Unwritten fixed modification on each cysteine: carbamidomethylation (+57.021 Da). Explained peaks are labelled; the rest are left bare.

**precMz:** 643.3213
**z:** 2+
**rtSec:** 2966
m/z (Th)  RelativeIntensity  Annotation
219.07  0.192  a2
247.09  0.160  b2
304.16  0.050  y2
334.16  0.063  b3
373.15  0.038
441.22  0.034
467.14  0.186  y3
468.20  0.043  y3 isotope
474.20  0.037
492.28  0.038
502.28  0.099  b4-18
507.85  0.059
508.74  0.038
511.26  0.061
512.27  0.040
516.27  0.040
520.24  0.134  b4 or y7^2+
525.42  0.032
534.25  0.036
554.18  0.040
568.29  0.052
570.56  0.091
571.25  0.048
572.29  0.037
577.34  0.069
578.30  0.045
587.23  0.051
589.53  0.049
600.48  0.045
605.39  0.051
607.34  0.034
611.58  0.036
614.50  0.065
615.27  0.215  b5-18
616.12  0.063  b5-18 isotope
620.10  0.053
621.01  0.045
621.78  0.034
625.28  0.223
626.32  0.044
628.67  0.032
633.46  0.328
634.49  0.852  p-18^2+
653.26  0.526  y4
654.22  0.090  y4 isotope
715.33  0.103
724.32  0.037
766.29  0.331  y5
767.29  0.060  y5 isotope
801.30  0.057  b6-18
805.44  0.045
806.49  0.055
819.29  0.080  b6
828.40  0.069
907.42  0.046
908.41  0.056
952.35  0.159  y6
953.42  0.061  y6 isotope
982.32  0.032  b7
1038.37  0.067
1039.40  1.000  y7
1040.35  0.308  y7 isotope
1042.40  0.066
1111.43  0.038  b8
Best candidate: FVSWLWYER
P(correct): 0.99
Molecular formula: C65H84N14O14
Calculated monoisotopic mass: 1284.6291 Da
Precursor error: -0.9 ppm
Bonds covered: 7 of 8
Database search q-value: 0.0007
Measured neutral mass: 1284.628 Da
Specificity: one end was not made by the enzyme
Order not fixed by the main ion series: F1-V2

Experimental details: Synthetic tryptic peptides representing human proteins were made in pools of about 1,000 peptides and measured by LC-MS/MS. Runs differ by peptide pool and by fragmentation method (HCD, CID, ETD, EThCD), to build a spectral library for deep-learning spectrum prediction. Sample conditions: run type: standard; material: synthetic tryptic peptide pool. Spectra from Orbitrap Fusion ETD, fragmentation method CID. MS2 resolution: low (0.5 m/z tolerance). The sample consists of synthetic peptides.